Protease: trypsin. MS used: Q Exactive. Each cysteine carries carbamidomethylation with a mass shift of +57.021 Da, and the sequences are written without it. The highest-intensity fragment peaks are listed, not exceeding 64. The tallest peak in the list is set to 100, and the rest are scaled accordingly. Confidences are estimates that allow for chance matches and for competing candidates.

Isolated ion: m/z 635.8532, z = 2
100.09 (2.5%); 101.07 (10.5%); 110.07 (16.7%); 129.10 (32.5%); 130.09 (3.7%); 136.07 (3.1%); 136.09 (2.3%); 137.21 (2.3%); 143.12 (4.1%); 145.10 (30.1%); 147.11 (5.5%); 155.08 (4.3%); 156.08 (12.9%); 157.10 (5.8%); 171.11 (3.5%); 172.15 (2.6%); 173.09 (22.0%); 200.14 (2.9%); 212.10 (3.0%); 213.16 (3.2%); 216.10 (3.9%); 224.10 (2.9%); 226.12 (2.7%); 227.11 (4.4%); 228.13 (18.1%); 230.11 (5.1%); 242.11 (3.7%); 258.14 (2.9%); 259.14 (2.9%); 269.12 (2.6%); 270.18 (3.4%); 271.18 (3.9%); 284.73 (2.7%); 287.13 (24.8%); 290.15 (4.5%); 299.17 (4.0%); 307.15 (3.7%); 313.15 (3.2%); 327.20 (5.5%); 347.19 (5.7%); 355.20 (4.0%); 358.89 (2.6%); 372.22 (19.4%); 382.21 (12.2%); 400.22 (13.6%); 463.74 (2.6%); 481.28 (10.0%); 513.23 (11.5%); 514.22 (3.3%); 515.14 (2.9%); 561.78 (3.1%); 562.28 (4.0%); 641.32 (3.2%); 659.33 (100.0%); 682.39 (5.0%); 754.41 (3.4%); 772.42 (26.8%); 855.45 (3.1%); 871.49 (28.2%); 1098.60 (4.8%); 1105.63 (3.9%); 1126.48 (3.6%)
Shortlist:
1. TAGGIVLPGSAAEK (near certain, 99%)
Error: -0.8 ppm
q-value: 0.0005
Precursor neutral mass: 1269.692 Da
Order not fixed by the main ion series: T1-A2, G9-A11, A12-E13
Ions assigned: 129.10 = y1-H2O+; 130.09 = y1-NH3+; 143.12 = internal-GI-CO; 145.10 = a2+; 147.11 = y1+; 155.08 = b2-H2O+; 171.11 = internal-GI; 173.09 = b2+; 212.10 = b3-H2O+; 213.16 = internal-IV; 216.10 = internal-GSA; 224.10 = internal-PGS-H2O; 228.13 = internal-GGI; 230.11 = b3+; 242.11 = internal-PGS; 258.14 = y2-H2O+; 259.14 = a4+; 269.12 = b4-H2O+; 270.18 = internal-GIV; 287.13 = b4+; 299.17 = internal-AGGI; 313.15 = internal-PGSA; 327.20 = internal-GGIV; 347.19 = y3+; 355.20 = internal-LPGS; 372.22 = a5+; 382.21 = b5-H2O+; 400.22 = b5+; 481.28 = b6-H2O+; 513.23 = internal-PGSAAE; 562.28 = y6+; 641.32 = y7-H2O+; 659.33 = y7+; 754.41 = y8-H2O+; 772.42 = y8+; 871.49 = y9+; 1098.60 = y12+